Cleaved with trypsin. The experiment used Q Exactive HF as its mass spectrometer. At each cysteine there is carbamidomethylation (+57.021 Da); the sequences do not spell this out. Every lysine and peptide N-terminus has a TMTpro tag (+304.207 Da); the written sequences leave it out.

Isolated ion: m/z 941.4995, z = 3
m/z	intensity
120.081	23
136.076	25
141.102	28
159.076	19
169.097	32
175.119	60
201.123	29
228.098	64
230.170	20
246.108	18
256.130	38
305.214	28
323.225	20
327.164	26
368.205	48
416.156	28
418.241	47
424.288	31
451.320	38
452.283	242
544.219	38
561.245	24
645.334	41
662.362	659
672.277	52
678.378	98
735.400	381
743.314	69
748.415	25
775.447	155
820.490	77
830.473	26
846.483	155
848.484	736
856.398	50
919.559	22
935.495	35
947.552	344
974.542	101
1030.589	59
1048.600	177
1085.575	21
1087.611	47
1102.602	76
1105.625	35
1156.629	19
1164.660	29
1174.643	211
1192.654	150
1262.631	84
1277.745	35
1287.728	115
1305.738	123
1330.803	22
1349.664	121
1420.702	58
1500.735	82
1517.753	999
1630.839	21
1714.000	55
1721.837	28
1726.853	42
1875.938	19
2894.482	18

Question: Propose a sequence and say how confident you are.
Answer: FPEGLVTGSLPASCQQALPFGSVR
ID confidence: 99%

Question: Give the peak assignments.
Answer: F immonium = 120.08, internal PA-CO = 141.10, internal TG = 159.08, internal PA = 169.10, y1 = 175.12, internal VT = 201.12, internal TGS-H2O = 228.10, internal TGS = 246.11, internal PAS = 256.13, tag ion = 305.21, y4 = 418.24, a1 = 424.29, b1 = 452.28, internal PASCQ = 544.22, y6-NH3 = 645.33, y6 = 662.36, internal PASCQQ = 672.28, b3 = 678.38, b4 = 735.40, y7 = 775.45, a5 = 820.49, b5-H2O = 830.47, y8 = 846.48, b5 = 848.48, a6 = 919.56, precursor-H2O 3+ = 935.50, b6 = 947.55, y9 = 974.54, b7-H2O = 1030.59, b7 = 1048.60, y10-NH3 = 1085.58, b8-H2O = 1087.61, y10 = 1102.60, b8 = 1105.63, a9 = 1164.66, b9-H2O = 1174.64, b9 = 1192.65, y11 = 1262.63, a10 = 1277.75, b10-H2O = 1287.73, b10 = 1305.74, y12 = 1349.66, y13 = 1420.70, y14-NH3 = 1500.74, y14 = 1517.75, y15 = 1630.84, y18 = 1875.94

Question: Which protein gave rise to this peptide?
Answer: Centrosomal protein of 41 kDa (Cep41, Q4KM37), residues 227 to 250.